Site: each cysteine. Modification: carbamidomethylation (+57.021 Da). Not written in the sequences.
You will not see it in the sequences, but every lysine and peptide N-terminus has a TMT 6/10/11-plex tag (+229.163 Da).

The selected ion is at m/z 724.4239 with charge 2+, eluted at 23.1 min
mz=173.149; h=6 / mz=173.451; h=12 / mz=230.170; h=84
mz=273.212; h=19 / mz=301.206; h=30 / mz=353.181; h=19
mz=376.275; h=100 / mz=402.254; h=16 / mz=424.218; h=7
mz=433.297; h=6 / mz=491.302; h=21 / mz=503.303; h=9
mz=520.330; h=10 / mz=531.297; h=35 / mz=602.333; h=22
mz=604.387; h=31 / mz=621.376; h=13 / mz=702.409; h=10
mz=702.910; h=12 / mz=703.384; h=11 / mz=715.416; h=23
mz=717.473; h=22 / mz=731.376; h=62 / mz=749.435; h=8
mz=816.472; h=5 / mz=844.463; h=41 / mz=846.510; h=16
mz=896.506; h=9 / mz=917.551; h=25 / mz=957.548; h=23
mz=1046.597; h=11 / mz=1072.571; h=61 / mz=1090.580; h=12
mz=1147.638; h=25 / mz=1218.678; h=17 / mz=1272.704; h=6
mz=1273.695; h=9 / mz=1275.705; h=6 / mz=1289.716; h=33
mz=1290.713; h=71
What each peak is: y1 +K = 376.28, y2 +D = 491.30, y3 +L = 604.39, y4 +I = 717.47, y5 +E = 846.51, y6 +A = 917.55, y7 +E = 1046.60, y8 +T = 1147.64, b1 +A = 301.21, b2 +T = 402.25, b3 +E = 531.30, b4 +A = 602.33, b5 +E = 731.38, b6 +I = 844.46, b7 +L = 957.55, b8 +D = 1072.57, a1 = 273.21, a3 = 503.30, a5 = 703.38, p-18^2+ = 715.42, whole tag = 230.17
Possible sequences:
* ATEAEILDK, 99%
Modifications: only the fixed ones | Elemental formula: C58[13C]8H112N12[15N]2O21 | Calculated mass: 1446.8336 Da | Intensity explained: 72% | Cleavages seen: 8 of 8 | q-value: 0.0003

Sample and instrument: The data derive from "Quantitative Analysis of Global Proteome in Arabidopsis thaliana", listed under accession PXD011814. Source species: Arabidopsis thaliana. Sample conditions: material: seedling. Proteins were digested with trypsin. Fragment spectra were generated by HCD and measured on Q Exactive.